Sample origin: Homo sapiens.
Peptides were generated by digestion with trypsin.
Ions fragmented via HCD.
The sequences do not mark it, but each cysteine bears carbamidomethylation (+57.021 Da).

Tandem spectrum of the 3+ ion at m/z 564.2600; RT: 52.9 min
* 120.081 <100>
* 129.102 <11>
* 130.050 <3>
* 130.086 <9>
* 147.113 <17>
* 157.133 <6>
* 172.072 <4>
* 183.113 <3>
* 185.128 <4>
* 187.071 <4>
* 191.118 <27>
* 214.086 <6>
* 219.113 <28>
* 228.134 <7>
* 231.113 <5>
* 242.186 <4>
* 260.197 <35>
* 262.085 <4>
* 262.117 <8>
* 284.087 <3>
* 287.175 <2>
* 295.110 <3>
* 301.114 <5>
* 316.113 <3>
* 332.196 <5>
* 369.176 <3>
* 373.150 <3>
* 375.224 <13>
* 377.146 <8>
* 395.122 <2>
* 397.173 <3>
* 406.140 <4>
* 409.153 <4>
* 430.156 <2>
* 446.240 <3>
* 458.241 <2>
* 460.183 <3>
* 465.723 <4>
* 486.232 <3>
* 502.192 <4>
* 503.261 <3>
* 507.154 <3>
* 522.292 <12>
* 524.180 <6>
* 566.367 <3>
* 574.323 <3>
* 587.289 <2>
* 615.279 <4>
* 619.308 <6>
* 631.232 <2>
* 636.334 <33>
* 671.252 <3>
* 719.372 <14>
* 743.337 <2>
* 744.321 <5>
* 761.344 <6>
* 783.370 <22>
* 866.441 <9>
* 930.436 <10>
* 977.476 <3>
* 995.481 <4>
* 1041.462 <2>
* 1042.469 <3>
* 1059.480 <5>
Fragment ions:
147.11  y1 +K
260.20  y2 +L
375.22  y3 +D
522.29  y4 +F
636.33  y5 +N
783.37  y6 +M(ox)
930.44  y7 +F
465.72  y7 2+
1059.48  y8 +E
219.11  b2 +FA
332.20  b3 +L
446.24  b4 +N
503.26  b5 +G
761.34  b7 +EE
129.10  y1-H2O
130.09  y1-NH3
242.19  y2-H2O
619.31  y5-NH3
719.37  y6-CH4SO
866.44  y7-CH4SO
995.48  y8-CH4SO
1041.46  y8-H2O
486.23  b5-NH3
615.28  b6-NH3
743.34  b7-H2O
744.32  b7-NH3
191.12  a2
157.13  AL-CO internal
172.07  NG internal
185.13  AL internal
187.07  GE internal
228.13  LN internal
262.09  M(ox)N internal
262.12  NF internal
295.11  FM(ox) internal
301.11  NGE internal
316.11  GEE internal
377.15  NFD internal
409.15  FM(ox)N internal
430.16  NGEE internal
524.18  M(ox)NFD internal
120.08  Imm-F
1042.47  y8-H2O M+1
Top candidate: FALNGEEFM(ox)NFDLK
Chance of being right: 90%
Modifications: oxidation on M9
Theoretical neutral mass: 1689.7709 Da
Intensity explained: 88%
Residues whose order the peaks leave open: F1-A2